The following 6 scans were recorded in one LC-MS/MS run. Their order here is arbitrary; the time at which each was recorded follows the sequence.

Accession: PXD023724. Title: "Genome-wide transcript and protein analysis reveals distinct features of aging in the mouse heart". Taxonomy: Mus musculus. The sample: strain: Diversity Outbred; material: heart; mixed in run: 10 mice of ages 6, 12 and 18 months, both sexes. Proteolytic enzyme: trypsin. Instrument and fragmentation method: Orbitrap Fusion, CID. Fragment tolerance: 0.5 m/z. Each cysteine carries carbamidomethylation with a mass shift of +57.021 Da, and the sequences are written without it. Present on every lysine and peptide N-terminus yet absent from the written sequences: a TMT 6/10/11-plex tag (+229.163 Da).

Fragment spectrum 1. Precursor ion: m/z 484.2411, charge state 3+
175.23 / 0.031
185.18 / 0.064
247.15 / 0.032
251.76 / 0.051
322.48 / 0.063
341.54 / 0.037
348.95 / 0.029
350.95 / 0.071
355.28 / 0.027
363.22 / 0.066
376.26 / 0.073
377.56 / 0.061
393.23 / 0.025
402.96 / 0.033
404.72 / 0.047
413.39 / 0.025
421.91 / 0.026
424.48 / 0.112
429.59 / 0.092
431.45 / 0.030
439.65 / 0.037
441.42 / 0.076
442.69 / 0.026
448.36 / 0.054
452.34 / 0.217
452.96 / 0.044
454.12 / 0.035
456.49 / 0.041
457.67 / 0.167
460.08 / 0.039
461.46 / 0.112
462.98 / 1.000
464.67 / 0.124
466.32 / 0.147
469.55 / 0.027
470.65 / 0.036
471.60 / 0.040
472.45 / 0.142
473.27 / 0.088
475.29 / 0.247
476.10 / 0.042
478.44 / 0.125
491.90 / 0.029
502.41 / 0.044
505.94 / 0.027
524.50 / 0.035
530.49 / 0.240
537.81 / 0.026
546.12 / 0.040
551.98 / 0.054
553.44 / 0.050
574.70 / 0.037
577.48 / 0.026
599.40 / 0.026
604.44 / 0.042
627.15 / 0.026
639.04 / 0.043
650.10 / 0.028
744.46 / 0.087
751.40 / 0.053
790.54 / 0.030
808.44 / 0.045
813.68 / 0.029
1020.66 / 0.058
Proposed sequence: YHLGM[+15.9949]YHER, probability 99%
Ions assigned:
b2	530.49
y7-H2O^2+	452.34
prec-H2O^3+	478.44
y7^2+	461.46
b5^2+	424.48
y3	441.42
y5^2+	376.26
b4^2+	350.95
y5	751.40
y6	808.44
a2	502.41
b8^2+	639.04
y4	604.44
y1	175.23
b6^2+	505.94
b1	393.23
RT: 19.0 min

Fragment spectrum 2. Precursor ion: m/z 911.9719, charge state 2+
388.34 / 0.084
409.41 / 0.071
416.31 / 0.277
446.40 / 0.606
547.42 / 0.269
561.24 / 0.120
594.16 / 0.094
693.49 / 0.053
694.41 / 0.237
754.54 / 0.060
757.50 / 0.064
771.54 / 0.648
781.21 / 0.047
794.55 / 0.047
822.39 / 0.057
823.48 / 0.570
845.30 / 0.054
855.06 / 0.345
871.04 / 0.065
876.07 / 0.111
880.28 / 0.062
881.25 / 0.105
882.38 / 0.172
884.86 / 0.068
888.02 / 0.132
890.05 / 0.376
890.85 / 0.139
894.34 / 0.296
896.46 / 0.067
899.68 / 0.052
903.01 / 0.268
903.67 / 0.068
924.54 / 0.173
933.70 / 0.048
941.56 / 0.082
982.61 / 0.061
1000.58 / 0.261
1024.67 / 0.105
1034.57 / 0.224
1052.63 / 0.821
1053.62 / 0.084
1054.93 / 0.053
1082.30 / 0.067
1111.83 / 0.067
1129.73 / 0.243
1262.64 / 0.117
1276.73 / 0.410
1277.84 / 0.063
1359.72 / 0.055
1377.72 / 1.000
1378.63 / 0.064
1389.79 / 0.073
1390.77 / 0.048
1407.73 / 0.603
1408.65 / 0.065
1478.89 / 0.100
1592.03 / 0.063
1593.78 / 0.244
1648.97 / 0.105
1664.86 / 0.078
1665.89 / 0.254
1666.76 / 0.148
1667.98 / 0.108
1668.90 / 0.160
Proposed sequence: WMFETQPLDTLGR, probability 99%
Ions assigned:
b9	1377.72
b6	1052.63
y7	771.54
y4	446.40
y12	1407.73
b4	823.48
y11	1276.73
b1	416.31
b2	547.42
prec-H2O^2+	903.01
y9	1000.58
y10	1129.73
b3	694.41
b6-H2O	1034.57
b5	924.54
y5	561.24
b8	1262.64
b12	1648.97
b10	1478.89
b6 iso1	1053.62
a1	388.34
y12-H2O	1389.79
a5	896.46
y12 iso1	1408.65
b9 iso1	1378.63
b11	1592.03
y11 iso1	1277.84
y9-H2O	982.61
y7-NH3	754.54
b9-H2O	1359.72
y8	899.68
RT: 144.6 min

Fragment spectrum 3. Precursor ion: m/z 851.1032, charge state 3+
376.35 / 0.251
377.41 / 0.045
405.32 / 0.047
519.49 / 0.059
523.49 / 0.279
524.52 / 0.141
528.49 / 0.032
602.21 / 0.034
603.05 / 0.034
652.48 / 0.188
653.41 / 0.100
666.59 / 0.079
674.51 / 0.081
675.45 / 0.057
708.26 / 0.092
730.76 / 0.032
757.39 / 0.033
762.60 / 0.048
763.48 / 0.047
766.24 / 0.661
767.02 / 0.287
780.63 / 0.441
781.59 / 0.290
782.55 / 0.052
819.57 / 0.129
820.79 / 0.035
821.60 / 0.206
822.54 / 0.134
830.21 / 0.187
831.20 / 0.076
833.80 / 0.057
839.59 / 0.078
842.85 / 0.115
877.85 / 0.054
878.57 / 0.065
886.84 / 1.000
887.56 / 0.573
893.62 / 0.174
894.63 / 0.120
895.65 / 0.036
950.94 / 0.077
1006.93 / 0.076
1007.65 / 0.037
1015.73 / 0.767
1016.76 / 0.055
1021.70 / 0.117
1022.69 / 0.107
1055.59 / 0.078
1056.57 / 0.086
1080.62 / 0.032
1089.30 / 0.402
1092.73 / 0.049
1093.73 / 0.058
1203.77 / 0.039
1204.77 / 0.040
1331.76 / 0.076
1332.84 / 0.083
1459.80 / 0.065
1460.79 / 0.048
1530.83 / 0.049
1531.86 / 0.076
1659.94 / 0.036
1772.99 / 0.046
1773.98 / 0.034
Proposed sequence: GSSNVFSM[+15.9949]FEQAQIQEFK, probability 99%
Ions assigned:
b14^2+	886.84
b12^2+	766.24
y4	780.63
y2	523.49
y1	376.35
b6	821.60
y3	652.48
b13^2+	830.21
y5	893.62
y5 iso1	894.63
y6	1021.70
y3 iso1	653.41
y9-NH3	1332.84
b5	674.51
b8	1055.59
b10	1331.76
b11	1459.80
b12	1530.83
y7	1092.73
b11 iso1	1460.79
y4-H2O	762.60
y1 iso1	377.41
y8-NH3	1203.77
RT: 139.6 min

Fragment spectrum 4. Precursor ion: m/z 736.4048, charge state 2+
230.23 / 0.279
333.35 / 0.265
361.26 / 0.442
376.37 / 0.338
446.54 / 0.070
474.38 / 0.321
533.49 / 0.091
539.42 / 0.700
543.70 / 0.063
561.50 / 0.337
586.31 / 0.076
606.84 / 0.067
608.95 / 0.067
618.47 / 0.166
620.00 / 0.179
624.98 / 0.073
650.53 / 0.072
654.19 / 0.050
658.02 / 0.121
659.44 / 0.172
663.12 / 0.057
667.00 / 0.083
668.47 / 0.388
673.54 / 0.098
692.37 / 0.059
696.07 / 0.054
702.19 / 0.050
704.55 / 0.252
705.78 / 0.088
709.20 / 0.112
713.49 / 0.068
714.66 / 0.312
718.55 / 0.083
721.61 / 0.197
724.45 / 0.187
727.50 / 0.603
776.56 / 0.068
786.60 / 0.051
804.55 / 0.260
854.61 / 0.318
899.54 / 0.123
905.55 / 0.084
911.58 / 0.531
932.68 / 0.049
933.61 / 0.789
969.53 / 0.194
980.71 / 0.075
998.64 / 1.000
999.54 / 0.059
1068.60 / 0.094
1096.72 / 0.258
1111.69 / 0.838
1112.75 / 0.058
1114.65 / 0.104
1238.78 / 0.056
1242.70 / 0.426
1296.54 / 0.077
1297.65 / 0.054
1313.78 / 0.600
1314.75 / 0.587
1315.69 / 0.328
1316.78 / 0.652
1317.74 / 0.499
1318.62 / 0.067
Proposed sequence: MLSGWEYK, probability 99%
Ions assigned:
y6	998.64
y7	1111.69
b6	933.61
y2	539.42
prec-H2O^2+	727.50
y5	911.58
b1	361.26
y3	668.47
y1	376.37
b3	561.50
b2	474.38
y4	854.61
a1	333.35
b5	804.55
b7	1096.72
b4	618.47
a7	1068.60
a3	533.49
a6	905.55
y6-H2O	980.71
y3-H2O	650.53
a2	446.54
a5	776.56
y6 iso1	999.54
y7 iso1	1112.75
b5-H2O	786.60
RT: 101.3 min

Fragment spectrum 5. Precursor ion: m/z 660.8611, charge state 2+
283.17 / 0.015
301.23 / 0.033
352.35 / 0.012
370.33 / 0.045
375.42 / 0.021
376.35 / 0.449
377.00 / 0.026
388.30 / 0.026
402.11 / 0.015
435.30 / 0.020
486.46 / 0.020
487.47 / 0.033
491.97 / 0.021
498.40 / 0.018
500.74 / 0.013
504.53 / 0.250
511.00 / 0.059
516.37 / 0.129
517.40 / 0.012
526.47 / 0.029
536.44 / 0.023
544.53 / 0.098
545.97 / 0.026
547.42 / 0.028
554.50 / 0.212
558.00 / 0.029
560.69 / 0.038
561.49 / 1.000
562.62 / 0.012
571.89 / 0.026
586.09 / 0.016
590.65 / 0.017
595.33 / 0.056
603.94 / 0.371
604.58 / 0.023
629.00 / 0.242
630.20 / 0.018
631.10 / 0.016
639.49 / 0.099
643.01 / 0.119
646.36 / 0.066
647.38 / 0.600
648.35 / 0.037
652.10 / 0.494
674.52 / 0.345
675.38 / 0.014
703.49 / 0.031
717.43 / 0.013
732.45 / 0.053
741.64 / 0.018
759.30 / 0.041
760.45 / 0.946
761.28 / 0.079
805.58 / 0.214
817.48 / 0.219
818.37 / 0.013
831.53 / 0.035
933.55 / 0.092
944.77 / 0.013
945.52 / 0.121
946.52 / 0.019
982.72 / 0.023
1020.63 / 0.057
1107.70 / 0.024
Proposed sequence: ASEEGGGQK, probability 99%
Ions assigned:
y3	561.49
b6	760.45
prec-H2O^2+	652.10
y1	376.35
y2	504.53
b7	817.48
b8	945.52
y7	933.55
b6 iso1	761.28
b4	646.36
y8^2+	511.00
y8	1020.63
a6	732.45
b2-H2O	370.33
b1	301.23
y2-NH3	487.47
b5	703.49
b2	388.30
b8 iso1	946.52
b7 iso1	818.37
y3 iso1	562.62
RT: 54.4 min

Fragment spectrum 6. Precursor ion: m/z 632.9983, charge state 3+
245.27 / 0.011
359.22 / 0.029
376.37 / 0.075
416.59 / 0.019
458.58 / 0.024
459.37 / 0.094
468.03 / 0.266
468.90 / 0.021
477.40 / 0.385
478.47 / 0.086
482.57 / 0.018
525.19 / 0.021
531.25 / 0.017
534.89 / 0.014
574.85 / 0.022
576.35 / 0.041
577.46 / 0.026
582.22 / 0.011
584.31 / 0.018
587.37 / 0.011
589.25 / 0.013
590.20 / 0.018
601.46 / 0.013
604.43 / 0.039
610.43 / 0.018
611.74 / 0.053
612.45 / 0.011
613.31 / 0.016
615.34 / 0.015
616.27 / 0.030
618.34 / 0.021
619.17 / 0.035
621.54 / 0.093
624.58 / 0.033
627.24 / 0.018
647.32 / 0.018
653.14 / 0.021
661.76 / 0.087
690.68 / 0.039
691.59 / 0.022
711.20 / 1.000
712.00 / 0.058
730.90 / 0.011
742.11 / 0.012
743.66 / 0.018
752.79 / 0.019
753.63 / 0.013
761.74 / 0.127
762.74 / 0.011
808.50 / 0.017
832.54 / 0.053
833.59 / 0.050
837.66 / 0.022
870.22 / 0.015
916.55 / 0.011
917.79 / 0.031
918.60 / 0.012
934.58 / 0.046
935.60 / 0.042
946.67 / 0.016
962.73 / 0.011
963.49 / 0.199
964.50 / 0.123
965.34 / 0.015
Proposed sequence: EDTQEMPFNVTK, probability 99%
Ions assigned:
b10^2+	711.20
y2	477.40
y6^2+	468.03
b6	963.49
b11^2+ or y11-NH3^2+	761.74
b6 iso1	964.50
b9^2+ or y9^2+	661.76
y2 iso1	478.47
y1	376.37
b5	832.54
y6	934.58
y3	576.35
b8^2+	604.43
y5	837.66
RT: 84.6 min